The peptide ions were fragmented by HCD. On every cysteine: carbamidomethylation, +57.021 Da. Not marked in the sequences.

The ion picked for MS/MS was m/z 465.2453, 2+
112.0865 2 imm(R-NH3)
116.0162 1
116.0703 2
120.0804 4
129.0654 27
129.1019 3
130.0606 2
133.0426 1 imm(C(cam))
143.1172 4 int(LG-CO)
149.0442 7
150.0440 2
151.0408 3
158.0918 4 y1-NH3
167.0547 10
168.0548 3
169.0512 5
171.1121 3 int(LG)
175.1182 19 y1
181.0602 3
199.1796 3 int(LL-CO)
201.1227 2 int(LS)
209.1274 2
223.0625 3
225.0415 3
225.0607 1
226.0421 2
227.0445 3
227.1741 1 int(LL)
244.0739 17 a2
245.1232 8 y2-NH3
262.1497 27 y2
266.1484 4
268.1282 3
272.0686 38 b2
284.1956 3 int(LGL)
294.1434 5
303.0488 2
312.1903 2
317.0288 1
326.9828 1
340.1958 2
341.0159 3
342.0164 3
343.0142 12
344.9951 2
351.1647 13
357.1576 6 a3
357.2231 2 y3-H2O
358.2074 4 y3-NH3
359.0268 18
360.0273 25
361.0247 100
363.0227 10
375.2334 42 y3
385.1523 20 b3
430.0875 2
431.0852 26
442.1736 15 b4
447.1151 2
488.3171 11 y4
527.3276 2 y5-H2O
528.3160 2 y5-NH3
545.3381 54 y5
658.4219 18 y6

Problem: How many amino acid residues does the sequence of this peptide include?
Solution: 8 residues in total.

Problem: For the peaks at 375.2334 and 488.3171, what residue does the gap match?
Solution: Subtraction gives 113.0837, which matches the residue mass of leucine or isoleucine (L/I) (113.0841).

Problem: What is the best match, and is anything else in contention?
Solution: (pyro)-QCLGLLSR (confidence 99%)

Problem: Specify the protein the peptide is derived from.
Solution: Nuclear pore complex protein Nup205 (NUP205, Q92621), residues 1714 to 1721.

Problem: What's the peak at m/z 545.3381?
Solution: Peak at m/z 545.3381, assigned y5: the last 5 residues (GLLSR), charge 1+.